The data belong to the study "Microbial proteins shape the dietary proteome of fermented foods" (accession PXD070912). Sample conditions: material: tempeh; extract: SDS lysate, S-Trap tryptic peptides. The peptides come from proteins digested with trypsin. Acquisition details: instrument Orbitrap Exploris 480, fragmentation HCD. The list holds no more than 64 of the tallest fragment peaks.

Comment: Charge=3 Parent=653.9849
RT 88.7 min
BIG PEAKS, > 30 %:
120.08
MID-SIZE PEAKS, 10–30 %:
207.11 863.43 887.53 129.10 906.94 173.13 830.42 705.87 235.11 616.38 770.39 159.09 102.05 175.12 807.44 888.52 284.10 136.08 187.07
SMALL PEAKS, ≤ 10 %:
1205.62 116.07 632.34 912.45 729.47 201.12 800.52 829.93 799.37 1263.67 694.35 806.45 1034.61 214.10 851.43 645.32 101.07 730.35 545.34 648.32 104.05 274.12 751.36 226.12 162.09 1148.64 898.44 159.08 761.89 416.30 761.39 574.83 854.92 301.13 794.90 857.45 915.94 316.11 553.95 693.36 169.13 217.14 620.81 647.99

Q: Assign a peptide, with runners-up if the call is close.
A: FSGEEFDNFSALAEKLR (0.99)

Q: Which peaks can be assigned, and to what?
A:
imm(E): 102.05
imm(F): 120.08
internal-SA: 159.08
y1: 175.12
internal-GE: 187.07
a2: 207.11
b2: 235.11
b3-18: 274.12
internal-GEE: 316.11
y3: 416.30
y4: 545.34
y10(2+): 574.83
y5: 616.38
y11(2+): 632.34
parent-17(3+): 648.32
y12(2+): 705.87
y13-18(2+): 761.39
y13-18(2+) M+1: 761.89
y13(2+): 770.39
y15-17(2+): 854.92
y15(2+): 863.43
y8: 887.53
y16(2+): 906.94
y9: 1034.61
y10: 1148.64
y11: 1263.67

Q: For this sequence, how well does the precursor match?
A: Using the theoretical m/z of 653.9864, one obtains an error of -2.3 ppm.

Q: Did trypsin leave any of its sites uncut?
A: missed=1; after K15.

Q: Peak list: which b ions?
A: b2.